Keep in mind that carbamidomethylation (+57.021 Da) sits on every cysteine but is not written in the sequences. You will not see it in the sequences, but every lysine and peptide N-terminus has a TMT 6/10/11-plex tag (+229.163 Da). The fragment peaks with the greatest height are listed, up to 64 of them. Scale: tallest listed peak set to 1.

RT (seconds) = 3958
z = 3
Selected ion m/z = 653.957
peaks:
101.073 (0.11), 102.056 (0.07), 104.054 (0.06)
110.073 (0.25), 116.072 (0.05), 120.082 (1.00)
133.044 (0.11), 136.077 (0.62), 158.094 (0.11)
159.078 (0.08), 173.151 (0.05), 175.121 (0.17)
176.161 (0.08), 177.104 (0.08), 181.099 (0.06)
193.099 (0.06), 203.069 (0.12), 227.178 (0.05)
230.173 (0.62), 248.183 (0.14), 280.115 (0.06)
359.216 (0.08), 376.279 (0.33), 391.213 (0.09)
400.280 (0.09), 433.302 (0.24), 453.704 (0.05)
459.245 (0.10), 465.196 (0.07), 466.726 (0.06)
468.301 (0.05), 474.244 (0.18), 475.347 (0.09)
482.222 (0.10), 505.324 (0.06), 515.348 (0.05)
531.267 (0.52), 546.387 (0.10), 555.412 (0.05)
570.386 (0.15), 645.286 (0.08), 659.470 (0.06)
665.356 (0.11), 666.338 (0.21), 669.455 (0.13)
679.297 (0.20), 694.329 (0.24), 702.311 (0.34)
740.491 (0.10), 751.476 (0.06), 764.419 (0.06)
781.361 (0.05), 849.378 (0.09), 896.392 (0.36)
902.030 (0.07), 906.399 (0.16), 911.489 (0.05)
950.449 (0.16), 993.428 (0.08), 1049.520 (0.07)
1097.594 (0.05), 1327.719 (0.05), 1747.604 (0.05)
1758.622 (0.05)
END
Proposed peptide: EDGYSDASGFGYCFR
Posterior probability: 99%
Next best: none found
Modifications: only the fixed ones | Monoisotopic mass: 1958.8308 Da | Matched intensity: 59% | Cleavages seen: 13 of 14 | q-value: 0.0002 | From protein: Latent-transforming growth factor beta-binding protein 4 (Ltbp4, Q8K4G1) | Protein positions: 276-290 | Observed mass: 1958.849 Da | Order not shown by the fragments: C13-F14
Fragment annotation: 102.06 -> Imm-E; 120.08 -> Imm-F; 133.04 -> Imm-C(cam); 136.08 -> Imm-Y; 158.09 -> y1-NH3; 159.08 -> internal AS; 175.12 -> y1; 203.07 -> internal SD; 230.17 -> tag ion; 359.22 -> b1; 453.70 -> y7 2+; 465.20 -> y3-NH3; 474.24 -> b2; 482.22 -> y3; 531.27 -> b3; 645.29 -> y4; 666.34 -> a4; 694.33 -> b4; 702.31 -> y5; 781.36 -> b5; 849.38 -> y6; 896.39 -> b6; 906.40 -> y7; 993.43 -> y8

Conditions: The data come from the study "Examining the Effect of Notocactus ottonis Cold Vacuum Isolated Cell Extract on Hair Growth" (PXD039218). The sample: organism: Mus musculus; material: skin; treatment: vehicle (propylene glycol, ethanol, water); time: 1 week; fraction: 4. Digestion enzyme: trypsin. Fragmentation by HCD; spectra measured on Q Exactive.